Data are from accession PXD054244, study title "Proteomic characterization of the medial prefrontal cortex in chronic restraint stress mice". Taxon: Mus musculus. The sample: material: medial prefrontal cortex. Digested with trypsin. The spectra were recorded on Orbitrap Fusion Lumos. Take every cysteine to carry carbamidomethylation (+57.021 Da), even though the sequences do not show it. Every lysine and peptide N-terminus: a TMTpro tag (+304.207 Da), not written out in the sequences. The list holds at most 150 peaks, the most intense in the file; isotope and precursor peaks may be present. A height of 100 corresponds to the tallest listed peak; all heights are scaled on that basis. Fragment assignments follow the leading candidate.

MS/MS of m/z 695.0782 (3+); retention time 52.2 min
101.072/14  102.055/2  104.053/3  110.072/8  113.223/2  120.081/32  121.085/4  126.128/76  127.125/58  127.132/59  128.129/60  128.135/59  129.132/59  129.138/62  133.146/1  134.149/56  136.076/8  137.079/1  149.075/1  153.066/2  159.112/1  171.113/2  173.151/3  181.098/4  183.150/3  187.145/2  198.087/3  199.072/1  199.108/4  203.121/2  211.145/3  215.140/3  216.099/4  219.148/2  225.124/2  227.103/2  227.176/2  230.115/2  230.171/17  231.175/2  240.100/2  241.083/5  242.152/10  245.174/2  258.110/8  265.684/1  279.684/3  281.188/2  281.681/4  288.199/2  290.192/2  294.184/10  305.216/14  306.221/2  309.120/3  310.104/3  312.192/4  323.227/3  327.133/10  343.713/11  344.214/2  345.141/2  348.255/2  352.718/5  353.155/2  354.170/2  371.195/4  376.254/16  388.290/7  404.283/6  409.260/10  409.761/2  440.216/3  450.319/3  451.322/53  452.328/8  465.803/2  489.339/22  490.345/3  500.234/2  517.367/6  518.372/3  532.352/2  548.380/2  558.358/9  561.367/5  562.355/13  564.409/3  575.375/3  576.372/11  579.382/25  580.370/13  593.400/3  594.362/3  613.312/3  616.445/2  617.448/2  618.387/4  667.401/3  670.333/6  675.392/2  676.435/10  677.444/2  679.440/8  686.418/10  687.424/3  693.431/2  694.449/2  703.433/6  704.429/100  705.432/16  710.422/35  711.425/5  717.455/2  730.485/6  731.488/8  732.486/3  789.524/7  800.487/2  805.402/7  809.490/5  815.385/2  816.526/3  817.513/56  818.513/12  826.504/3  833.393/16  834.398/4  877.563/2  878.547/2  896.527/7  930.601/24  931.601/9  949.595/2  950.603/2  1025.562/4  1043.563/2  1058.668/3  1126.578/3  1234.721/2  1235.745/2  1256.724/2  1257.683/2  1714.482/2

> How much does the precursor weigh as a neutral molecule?
2082.213 Da, which is the difference m/z − 1.00728 multiplied by 3.

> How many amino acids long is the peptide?
A total of 13 residues.

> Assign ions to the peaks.
101.072 (imm. Q); 102.055 (imm. E); 104.053 (imm. M); 126.128 (reporter ion); 127.125 (reporter ion); 127.132 (reporter ion); 128.129 (reporter ion); 128.135 (reporter ion); 129.132 (reporter ion); 129.138 (reporter ion); 133.146 (reporter ion); 134.149 (reporter ion); 198.087 (int SQ-H2O); 216.099 (int SQ); 227.176 (int IL); 230.115 (int QE-CO); 240.100 (int QE-H2O); 242.152 (int QI); 258.110 (int QE); 281.681 (y2-NH3^2); 290.192 (y2^2); 305.216 (whole tag); 306.221 (whole tag isotope); 327.133 (int QES-H2O); 345.141 (int QES); 348.255 (a1); 371.195 (int LQE); 376.254 (b1); 451.322 (y1); 452.328 (y1 isotope); 489.339 (b2); 490.345 (b2 isotope); 548.380 (a3); 558.358 (b3-H2O); 561.367 (y2-H2O); 562.355 (y2-NH3); 576.372 (b3); 579.382 (y2); 676.435 (a4); 677.444 (a4 isotope); 686.418 (b4-H2O); 687.424 (b4-H2O isotope); 704.429 (b4); 705.432 (b4 isotope); 710.422 (y3); 711.425 (y3 isotope); 789.524 (a5); 800.487 (b5-NH3); 809.490 (y4); 817.513 (b5); 818.513 (b5 isotope); 896.527 (y5); 930.601 (b6); 931.601 (b6 isotope); 1025.562 (y6); 1058.668 (b7); 1256.724 (b9-H2O)

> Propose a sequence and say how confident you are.
AISQILQESVMQK (0.99)

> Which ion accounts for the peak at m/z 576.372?
The peak at m/z 576.372 belongs to b3, i.e. the first 3 residues (AIS), charge 1+.